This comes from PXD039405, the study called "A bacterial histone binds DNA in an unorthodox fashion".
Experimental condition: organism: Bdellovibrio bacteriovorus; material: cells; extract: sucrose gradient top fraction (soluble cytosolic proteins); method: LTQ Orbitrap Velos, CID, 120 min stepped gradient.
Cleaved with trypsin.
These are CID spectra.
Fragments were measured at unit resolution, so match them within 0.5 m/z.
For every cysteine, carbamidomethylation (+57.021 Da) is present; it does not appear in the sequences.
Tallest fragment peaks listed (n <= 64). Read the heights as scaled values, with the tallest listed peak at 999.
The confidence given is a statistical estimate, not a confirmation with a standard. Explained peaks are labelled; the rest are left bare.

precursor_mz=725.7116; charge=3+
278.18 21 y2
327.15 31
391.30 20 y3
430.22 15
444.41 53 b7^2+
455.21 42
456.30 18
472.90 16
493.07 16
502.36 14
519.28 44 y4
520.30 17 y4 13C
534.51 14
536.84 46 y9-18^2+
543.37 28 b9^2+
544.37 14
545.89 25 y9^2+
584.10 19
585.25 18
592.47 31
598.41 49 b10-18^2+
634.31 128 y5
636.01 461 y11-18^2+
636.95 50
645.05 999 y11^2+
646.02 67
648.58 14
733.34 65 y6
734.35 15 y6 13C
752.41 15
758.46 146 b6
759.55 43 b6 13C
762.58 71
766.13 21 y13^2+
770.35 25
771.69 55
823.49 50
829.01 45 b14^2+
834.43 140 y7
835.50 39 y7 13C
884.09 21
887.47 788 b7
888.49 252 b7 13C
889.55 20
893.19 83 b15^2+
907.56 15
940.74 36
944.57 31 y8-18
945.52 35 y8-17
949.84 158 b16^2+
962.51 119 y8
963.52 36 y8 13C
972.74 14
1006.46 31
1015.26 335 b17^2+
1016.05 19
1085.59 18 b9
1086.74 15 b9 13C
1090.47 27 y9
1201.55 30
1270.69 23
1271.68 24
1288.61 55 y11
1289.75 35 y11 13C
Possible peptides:
- RM(ox)LDILEPTQQTVDQLMK	almost certain, 99%
Calculated mass: 2174.1075 Da; Error: +2.5 ppm; Share of listed intensity explained: 84%; Bond coverage: 12 of 17; From protein: Small ribosomal subunit protein uS10 (rpsJ, Q6MJ14); Location: 72-89; Measured neutral mass: 2174.113 Da; Order not shown by the fragments: R1-I5, P8-T9